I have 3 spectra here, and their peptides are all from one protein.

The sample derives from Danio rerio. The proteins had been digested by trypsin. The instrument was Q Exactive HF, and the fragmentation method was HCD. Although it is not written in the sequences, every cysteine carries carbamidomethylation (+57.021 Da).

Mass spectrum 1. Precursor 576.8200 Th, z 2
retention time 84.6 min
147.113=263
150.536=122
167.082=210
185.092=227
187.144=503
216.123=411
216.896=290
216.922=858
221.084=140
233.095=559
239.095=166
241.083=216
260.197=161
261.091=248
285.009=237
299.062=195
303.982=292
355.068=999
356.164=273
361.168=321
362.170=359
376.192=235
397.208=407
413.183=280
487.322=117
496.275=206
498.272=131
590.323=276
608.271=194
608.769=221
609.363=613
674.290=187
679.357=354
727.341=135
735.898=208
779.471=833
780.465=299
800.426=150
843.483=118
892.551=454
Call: EMLGILVSYK
Match confidence: near certain, 99%
Lower-ranked matches: none found
Matched peaks:
| m/z | ion |
|---|---|
| 147.113 | y1+ |
| 233.095 | a2+ |
| 261.091 | b2+ |
| 356.164 | b3-H2O+ |
| 397.208 | y3+ |
| 413.183 | b4-H2O+ |
| 496.275 | y4+ |
| 609.363 | y5+ |
| 779.471 | y7+ |
| 892.551 | y8+ |

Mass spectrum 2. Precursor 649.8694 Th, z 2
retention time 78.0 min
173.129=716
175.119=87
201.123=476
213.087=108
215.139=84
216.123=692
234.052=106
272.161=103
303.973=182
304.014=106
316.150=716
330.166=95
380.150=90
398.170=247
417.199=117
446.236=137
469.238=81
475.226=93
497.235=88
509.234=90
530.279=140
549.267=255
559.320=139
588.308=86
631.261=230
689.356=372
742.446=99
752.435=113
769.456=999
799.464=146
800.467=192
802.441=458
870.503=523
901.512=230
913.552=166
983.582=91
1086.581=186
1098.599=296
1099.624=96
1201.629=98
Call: SLDITPLLANNK
Match confidence: near certain, 99%
Lower-ranked matches: none found
Matched peaks:
| m/z | ion |
|---|---|
| 173.129 | a2+ |
| 201.123 | b2+ |
| 215.139 | internal-IT |
| 316.150 | b3+ |
| 330.166 | internal-DIT |
| 446.236 | y4+ |
| 530.279 | b5+ |
| 559.320 | y5+ |
| 752.435 | y7-NH3+ |
| 769.456 | y7+ |
| 870.503 | y8+ |
| 983.582 | y9+ |

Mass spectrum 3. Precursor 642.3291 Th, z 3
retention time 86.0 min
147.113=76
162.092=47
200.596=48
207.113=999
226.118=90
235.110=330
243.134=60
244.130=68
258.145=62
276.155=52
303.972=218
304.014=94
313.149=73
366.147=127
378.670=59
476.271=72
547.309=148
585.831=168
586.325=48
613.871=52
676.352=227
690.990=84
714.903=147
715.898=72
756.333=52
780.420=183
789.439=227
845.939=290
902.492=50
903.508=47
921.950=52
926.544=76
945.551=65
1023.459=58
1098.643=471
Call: SFMMSDKPVLLEASLEK
Match confidence: near certain, 99%
Lower-ranked matches: none found
Matched peaks:
| m/z | ion |
|---|---|
| 147.113 | y1+ |
| 207.113 | a2+ |
| 235.110 | b2+ |
| 243.134 | internal-LE |
| 244.130 | internal-DK |
| 258.145 | y2-H2O+ |
| 276.155 | y2+ |
| 366.147 | b3+ |
| 476.271 | y4+ |
| 547.309 | y5+ |
| 613.871 | y11++ |
| 676.352 | y6+ |
| 714.903 | y13++ |
| 780.420 | y14++ |
| 789.439 | y7+ |
| 845.939 | y15++ |
| 1023.459 | b9+ |
| 1098.643 | y10+ |

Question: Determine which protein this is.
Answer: Arrestin 3a, retinal (X-arrestin) isoform X1 (arr3a, A0AC58GJK7).

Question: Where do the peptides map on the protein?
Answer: SFMMSDKPVLLEASLEK (257-273), SLDITPLLANNK (339-350), EMLGILVSYK (381-390).

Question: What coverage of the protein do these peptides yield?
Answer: 39 of 426 residues; coverage 9%.